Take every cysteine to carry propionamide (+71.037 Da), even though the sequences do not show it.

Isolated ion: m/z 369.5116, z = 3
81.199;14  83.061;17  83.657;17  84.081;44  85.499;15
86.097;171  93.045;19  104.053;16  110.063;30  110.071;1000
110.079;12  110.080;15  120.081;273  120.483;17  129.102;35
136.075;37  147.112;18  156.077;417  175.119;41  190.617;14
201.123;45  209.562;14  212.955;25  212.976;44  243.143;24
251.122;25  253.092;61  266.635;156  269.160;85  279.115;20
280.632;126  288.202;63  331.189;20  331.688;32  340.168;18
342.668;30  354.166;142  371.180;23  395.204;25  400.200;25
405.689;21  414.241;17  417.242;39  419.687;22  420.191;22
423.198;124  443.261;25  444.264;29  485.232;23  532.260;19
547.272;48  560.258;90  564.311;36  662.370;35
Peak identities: 156.08 = y1 +H | 269.16 = y2 +L | 400.20 = y3 +M | 547.27 = y4 +F | 342.67 = y5^2+ +H | 371.18 = y6^2+ +G | 485.23 = y8^2+ +DL | 253.09 = b2 +HD | 423.20 = b4 +LG | 560.26 = b5 +H | 280.63 = b5^2+ | 354.17 = b6^2+ +F | 419.69 = b7^2+ +M | 395.20 = a4 | 532.26 = a5 | 251.12 = internal FM-28 | 279.12 = internal FM | 86.10 = imm. L/I | 104.05 = imm. M | 110.07 = imm. H | 120.08 = imm. F | 420.19 = b7^2+ M+1
Possible sequences:
1) HDLGHFMLH (confidence 99%)
Modifications: none; Chemical formula: C50H71N15O12S; Monoisotopic mass: 1105.5127 Da; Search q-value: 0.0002; Source protein: Flavin reductase (NADPH) (BLVRB, P52556); Residues: 179-187; Taxon: Bos taurus; Measured neutral mass: 1105.513 Da; Specificity: one end was not made by the enzyme

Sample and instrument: The sample was obtained from Bos taurus. Conditions of this sample: strain: German Holstein; material: kidney cortex and medulla; medium: total mixed ration, 15% crude protein. The digesting enzyme was trypsin. Instrument of acquisition: Q Exactive HF.